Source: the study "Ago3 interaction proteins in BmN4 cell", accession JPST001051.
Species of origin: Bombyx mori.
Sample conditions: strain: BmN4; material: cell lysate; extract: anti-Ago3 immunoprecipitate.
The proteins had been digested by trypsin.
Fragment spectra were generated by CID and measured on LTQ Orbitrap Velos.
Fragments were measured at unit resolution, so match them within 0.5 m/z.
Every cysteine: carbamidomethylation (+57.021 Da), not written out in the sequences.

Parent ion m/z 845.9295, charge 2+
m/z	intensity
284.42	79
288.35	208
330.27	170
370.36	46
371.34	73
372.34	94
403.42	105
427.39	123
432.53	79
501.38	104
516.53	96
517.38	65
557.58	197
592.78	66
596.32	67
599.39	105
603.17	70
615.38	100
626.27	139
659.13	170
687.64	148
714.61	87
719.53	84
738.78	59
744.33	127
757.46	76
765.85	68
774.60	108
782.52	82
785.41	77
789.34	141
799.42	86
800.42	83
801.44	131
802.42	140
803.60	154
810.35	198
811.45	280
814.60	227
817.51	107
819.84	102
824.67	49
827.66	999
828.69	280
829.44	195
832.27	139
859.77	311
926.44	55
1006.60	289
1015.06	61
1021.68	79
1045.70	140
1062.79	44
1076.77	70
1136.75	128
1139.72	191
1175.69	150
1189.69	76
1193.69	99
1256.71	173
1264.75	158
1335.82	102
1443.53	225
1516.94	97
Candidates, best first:
- LEIAEEFDEVIDLR, fairly high, 90%
Molecular formula: C75H119N17O27; Intensity explained: 23%; Backbone bonds with an ion: 9 of 13; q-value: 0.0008; Observed mass: 1689.844 Da
Peak identities:
288.35  y2
403.42  y3
427.39  b4
516.53  y4
615.38  y5
814.60  b7-H2O
859.77  y7
1006.60  y8
1076.77  b9
1175.69  b10
1264.75  y10
1335.82  y11
1516.94  b13